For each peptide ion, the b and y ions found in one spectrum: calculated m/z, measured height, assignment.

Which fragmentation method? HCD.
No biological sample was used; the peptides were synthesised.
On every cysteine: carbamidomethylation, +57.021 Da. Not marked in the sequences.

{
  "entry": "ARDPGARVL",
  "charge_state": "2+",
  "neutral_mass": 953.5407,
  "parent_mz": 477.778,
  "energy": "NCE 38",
  "msms": [[132.102, 4, "y1"], [228.146, 9, "b2"], [231.170, 3, "y2"], [249.127, 1, "b5^2"], [284.646, 2, "b6^2"], [306.695, 6, "y6^2"], [343.172, 57, "b3"], [362.696, 17, "b7^2"], [364.208, 1, "y7^2"], [387.271, 2, "y3"], [412.230, 2, "b8^2"], [440.225, 1, "b4"], [442.259, 2, "y8^2"], [458.309, 2, "y4"], [497.247, 11, "b5"], [515.330, 8, "y5"], [568.284, 11, "b6"], [612.383, 100, "y6"], [727.410, 6, "y7"]]
}

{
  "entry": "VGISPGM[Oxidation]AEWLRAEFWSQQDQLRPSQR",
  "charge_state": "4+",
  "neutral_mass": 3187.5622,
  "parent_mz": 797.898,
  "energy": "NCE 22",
  "msms": [[157.097, 5, "b2"], [175.119, 2, "y1"], [270.181, 18, "b3"], [357.213, 38, "b4"], [442.757, 3, "y7^2"], [454.266, 2, "b5"], [602.296, 2, "y14^3"], [658.323, 1, "b7"], [671.845, 2, "y11^2"], [678.008, 2, "y16^3"], [692.856, 3, "b13^2"], [757.377, 2, "b14^2"], [764.884, 4, "y12^2"], [820.744, 2, "y19^3"], [838.419, 2, "y13^2"], [844.423, 5, "y20^3"], [893.435, 2, "y21^3"], [902.940, 4, "y14^2"], [912.442, 6, "y22^3"], [938.458, 1, "y15^2"], [944.793, 100, "y23^3"], [973.803, 50, "y24^3"], [1011.498, 7, "y25^3"], [1030.505, 11, "y26^3"], [1031.496, 9, "b18^2"]]
}

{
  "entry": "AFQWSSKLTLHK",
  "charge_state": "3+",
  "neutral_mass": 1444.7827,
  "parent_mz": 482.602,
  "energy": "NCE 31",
  "msms": [[147.113, 39, "y1"], [219.113, 50, "b2"], [284.172, 36, "y2"], [347.171, 8, "b3"], [397.256, 9, "y3"], [457.277, 36, "y8^2"], [498.303, 20, "y4"], [550.317, 100, "y9^2"], [611.388, 31, "y5"], [614.346, 81, "y10^2"], [687.880, 39, "y11^2"], [826.515, 20, "y7"], [913.547, 59, "y8"], [1099.626, 20, "y9"]]
}

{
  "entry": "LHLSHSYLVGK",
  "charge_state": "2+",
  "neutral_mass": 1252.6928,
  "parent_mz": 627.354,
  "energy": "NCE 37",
  "msms": [[147.113, 17, "y1"], [204.134, 49, "y2"], [251.150, 100, "b2"], [294.666, 2, "b5^2"], [303.203, 17, "y3"], [338.182, 15, "b6^2"], [364.234, 24, "b3"], [402.224, 1, "y7^2"], [416.287, 8, "y4"], [419.714, 18, "b7^2"], [451.266, 3, "b4"], [476.256, 4, "b8^2"], [502.282, 1, "y9^2"], [570.812, 12, "y10^2"], [579.350, 6, "y5"], [666.382, 9, "y6"], [675.357, 8, "b6"], [803.441, 6, "y7"], [838.421, 14, "b7"], [890.473, 19, "y8"], [951.505, 9, "b8"], [1003.557, 15, "y9"], [1050.573, 3, "b9"]]
}

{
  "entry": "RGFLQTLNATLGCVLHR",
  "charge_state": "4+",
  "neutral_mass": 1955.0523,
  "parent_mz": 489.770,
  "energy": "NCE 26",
  "msms": [[175.119, 16, "y1"], [312.178, 12, "y2"], [352.198, 7, "b6^2"], [361.198, 20, "b3"], [371.195, 11, "y6^2"], [425.262, 21, "y3"], [427.737, 20, "y7^2"], [474.282, 40, "b4"], [478.261, 36, "y8^2"], [513.779, 23, "y9^2"], [524.330, 7, "y4"], [570.801, 100, "y10^2"], [602.341, 37, "b5"], [627.343, 13, "y11^2"], [677.867, 30, "y12^2"], [684.361, 10, "y5"], [703.389, 46, "b6"], [741.382, 36, "y6"], [854.466, 19, "y7"], [955.514, 17, "y8"]]
}

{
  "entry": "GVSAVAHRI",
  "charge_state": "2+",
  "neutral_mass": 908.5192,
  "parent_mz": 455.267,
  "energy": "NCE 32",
  "msms": [[132.102, 1, "y1"], [157.097, 31, "b2"], [244.129, 17, "b3"], [248.653, 6, "y4^2"], [288.203, 9, "y2"], [298.187, 16, "y5^2"], [311.669, 2, "b7^2"], [315.166, 10, "b4"], [333.706, 9, "y6^2"], [377.222, 21, "y7^2"], [389.720, 2, "b8^2"], [414.235, 2, "b5"], [425.262, 26, "y3"], [426.756, 3, "y8^2"], [485.272, 1, "b6"], [496.299, 87, "y4"], [595.367, 59, "y5"], [622.331, 5, "b7"], [666.405, 30, "y6"], [753.437, 100, "y7"]]
}

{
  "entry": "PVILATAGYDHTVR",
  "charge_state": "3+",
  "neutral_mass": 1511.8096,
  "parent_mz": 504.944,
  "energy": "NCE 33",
  "msms": [[175.119, 13, "y1"], [197.128, 100, "b2"], [256.651, 7, "y4^2"], [274.187, 5, "y2"], [310.213, 37, "b3"], [314.164, 5, "y5^2"], [375.235, 13, "y3"], [395.696, 5, "y6^2"], [423.297, 6, "b4"], [424.206, 21, "y7^2"], [459.725, 29, "y8^2"], [494.334, 3, "b5"], [510.249, 42, "y9^2"], [512.294, 38, "y4"], [545.767, 47, "y10^2"], [595.381, 2, "b6"], [602.309, 29, "y11^2"], [627.321, 25, "y5"], [658.852, 16, "y12^2"], [708.386, 7, "y13^2"], [790.384, 12, "y6"], [847.406, 53, "y7"], [918.443, 36, "y8"], [1019.490, 31, "y9"], [1090.528, 32, "y10"], [1203.612, 8, "y11"]]
}

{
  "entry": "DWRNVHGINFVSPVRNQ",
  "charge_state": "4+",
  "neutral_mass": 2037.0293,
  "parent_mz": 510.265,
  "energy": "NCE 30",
  "msms": [[147.076, 4, "y1"], [261.119, 1, "y2"], [307.174, 29, "y5^2"], [350.690, 9, "y6^2"], [404.696, 4, "b6^2"], [417.220, 7, "y3"], [433.207, 11, "b7^2"], [458.215, 1, "b3"], [475.906, 9, "b12^3"], [489.749, 14, "b8^2"], [516.289, 11, "y4"], [546.770, 100, "b9^2"], [613.342, 62, "y5"], [620.305, 81, "b10^2"], [669.839, 6, "b11^2"], [671.326, 4, "b5"], [684.363, 1, "y12^2"], [700.374, 67, "y6"], [713.355, 3, "b12^2"], [799.442, 1, "y7"], [808.385, 6, "b6"], [865.406, 1, "b7"], [978.490, 2, "b8"], [1092.533, 1, "b9"]]
}

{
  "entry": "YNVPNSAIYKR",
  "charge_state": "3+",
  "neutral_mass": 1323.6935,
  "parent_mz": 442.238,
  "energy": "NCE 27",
  "msms": [[175.119, 4, "y1"], [278.114, 39, "b2"], [290.184, 1, "y4^2"], [303.214, 2, "y2"], [325.703, 1, "y5^2"], [369.219, 2, "y6^2"], [377.182, 3, "b3"], [426.240, 10, "y7^2"], [474.767, 100, "y8^2"], [524.301, 20, "y9^2"], [579.361, 9, "y4"], [581.322, 4, "y10^2"], [650.398, 7, "y5"], [675.310, 1, "b6"], [737.430, 14, "y6"], [746.347, 1, "b7"], [851.473, 15, "y7"], [948.526, 15, "y8"]]
}

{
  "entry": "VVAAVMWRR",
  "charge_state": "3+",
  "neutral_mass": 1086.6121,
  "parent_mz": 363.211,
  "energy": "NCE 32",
  "msms": [[175.119, 89, "y1"], [199.144, 9, "b2"], [324.674, 5, "y4^2"], [374.208, 14, "y5^2"], [409.726, 26, "y6^2"], [445.245, 100, "y7^2"], [494.779, 46, "y8^2"], [517.299, 8, "y3"], [648.340, 16, "y4"], [747.408, 4, "y5"], [818.445, 5, "y6"]]
}

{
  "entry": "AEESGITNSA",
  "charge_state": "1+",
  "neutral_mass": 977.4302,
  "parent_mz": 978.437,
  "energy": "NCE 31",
  "msms": [[177.087, 10, "y2"], [201.087, 89, "b2"], [291.130, 25, "y3"], [330.130, 69, "b3"], [392.178, 31, "y4"], [417.162, 20, "b4"], [474.183, 100, "b5"], [505.262, 6, "y5"], [562.283, 6, "y6"], [587.267, 48, "b6"], [649.315, 7, "y7"], [688.315, 33, "b7"], [802.358, 7, "b8"], [889.390, 12, "b9"]]
}

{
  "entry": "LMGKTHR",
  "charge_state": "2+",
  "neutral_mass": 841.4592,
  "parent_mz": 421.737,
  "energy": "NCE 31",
  "msms": [[175.119, 24, "y1"], [245.132, 7, "b2"], [271.164, 4, "y4^2"], [299.675, 20, "y5^2"], [312.178, 4, "y2"], [365.195, 36, "y6^2"], [413.226, 19, "y3"], [541.320, 6, "y4"], [598.342, 100, "y5"], [729.382, 23, "y6"]]
}

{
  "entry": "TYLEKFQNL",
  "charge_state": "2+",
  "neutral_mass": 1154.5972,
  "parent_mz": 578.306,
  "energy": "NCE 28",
  "msms": [[132.102, 6, "y1"], [246.145, 11, "y2"], [265.118, 65, "b2"], [374.203, 4, "y3"], [378.202, 9, "b3"], [446.250, 4, "y7^2"], [507.245, 4, "b4"], [512.759, 1, "b8^2"], [521.272, 6, "y4"], [527.782, 1, "y8^2"], [635.340, 1, "b5"], [649.367, 19, "y5"], [778.409, 41, "y6"], [782.408, 6, "b6"], [891.493, 100, "y7"], [910.467, 11, "b7"], [1024.510, 5, "b8"], [1054.557, 4, "y8"]]
}

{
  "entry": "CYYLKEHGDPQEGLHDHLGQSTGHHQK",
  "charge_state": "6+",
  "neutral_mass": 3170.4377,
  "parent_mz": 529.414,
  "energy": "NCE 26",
  "msms": [[147.113, 10, "y1"], [206.619, 10, "y3^2"], [275.171, 7, "y2"], [324.101, 22, "b2"], [354.183, 4, "y6^2"], [364.856, 17, "y10^3"], [389.503, 21, "b9^3"], [397.699, 12, "y7^2"], [410.543, 5, "y11^3"], [412.230, 11, "y3"], [421.854, 6, "b10^3"], [448.885, 8, "y12^3"], [461.728, 7, "y8^2"], [464.540, 17, "b11^3"], [487.165, 12, "b3"], [490.239, 44, "y9^2"], [494.571, 41, "y13^3"], [507.554, 6, "b12^3"], [532.266, 19, "y14^3"], [546.781, 11, "y10^2"], [551.273, 100, "y15^3"], [583.750, 84, "b9^2"], [594.287, 74, "y16^3"], [615.310, 9, "y11^2"], [632.277, 15, "b10^2"], [648.284, 5, "b16^3"], [669.324, 13, "y18^3"], [672.824, 10, "y12^2"], [693.971, 12, "b17^3"], [696.306, 19, "b11^2"], [707.358, 5, "y6"], [741.353, 4, "y13^2"], [789.338, 5, "b13^2"], [794.390, 7, "y7"], [971.923, 3, "b16^2"], [1166.494, 4, "b9"]]
}